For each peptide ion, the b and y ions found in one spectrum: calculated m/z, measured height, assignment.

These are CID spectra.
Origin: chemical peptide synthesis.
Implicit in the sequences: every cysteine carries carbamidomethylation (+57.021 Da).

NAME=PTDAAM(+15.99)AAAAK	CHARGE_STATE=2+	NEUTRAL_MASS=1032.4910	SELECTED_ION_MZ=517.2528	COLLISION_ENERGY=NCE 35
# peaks
199.108, 14 b2
218.150, 1 y2
289.187, 7 y3
314.135, 9 b3
325.171, 3 y7(2+)
360.224, 5 y4
385.172, 16 b4
418.203, 4 y9(2+)
431.261, 13 y5
456.209, 8 b5
468.726, 21 y10(2+)
578.297, 14 y6
603.244, 2 b6
649.334, 24 y7
674.281, 7 b7
720.371, 22 y8
745.319, 6 b8
816.356, 8 b9
835.398, 100 y9
887.393, 7 b10
936.445, 29 y10

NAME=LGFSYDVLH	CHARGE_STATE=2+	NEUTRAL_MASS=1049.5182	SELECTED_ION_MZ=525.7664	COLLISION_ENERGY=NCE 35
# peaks
156.077, 3 y1
171.113, 8 b2
269.161, 4 y2
318.181, 15 b3
368.229, 8 y3
405.213, 14 b4
440.714, 100 y7(2+)
469.224, 4 y8(2+)
483.256, 29 y4
568.277, 7 b5
646.320, 67 y5
683.304, 6 b6
733.352, 92 y6
782.372, 3 b7
880.420, 47 y7
895.456, 4 b8
937.441, 38 y8

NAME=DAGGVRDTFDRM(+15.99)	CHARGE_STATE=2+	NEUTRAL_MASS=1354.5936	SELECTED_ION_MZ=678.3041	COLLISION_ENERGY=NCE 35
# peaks
301.114, 1 b4
322.154, 12 y2
400.183, 1 b5
528.251, 1 y8(2+)
556.284, 8 b6
584.250, 2 y4
585.272, 3 y10(2+)
595.781, 14 b11(2+)
620.791, 100 y11(2+)
671.311, 12 b7
685.297, 6 y5
772.358, 1 b8
800.324, 3 y6
919.427, 7 b9
1034.454, 34 b10
1190.555, 2 b11

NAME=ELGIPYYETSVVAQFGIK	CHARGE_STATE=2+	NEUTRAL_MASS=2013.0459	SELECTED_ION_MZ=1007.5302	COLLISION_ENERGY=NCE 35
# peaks
300.155, 2 b3
317.218, 1 y3
413.239, 7 b4
464.287, 4 y4
525.303, 2 y10(2+)
592.345, 4 y5
663.382, 12 y6
673.356, 2 b6
762.451, 15 y7
801.414, 51 y14(2+)
836.419, 4 b7
857.956, 3 y15(2+)
861.519, 7 y8
886.467, 8 y16(2+)
943.009, 5 y17(2+)
948.551, 8 y9
965.461, 5 b8
1049.599, 9 y10
1066.509, 2 b9
1153.541, 2 b10
1178.642, 11 y11
1252.610, 3 b11
1341.705, 11 y12
1351.678, 4 b12
1422.715, 2 b13
1504.768, 2 y13
1550.774, 2 b14
1601.821, 100 y14
1771.927, 2 y16
1867.948, 1 b17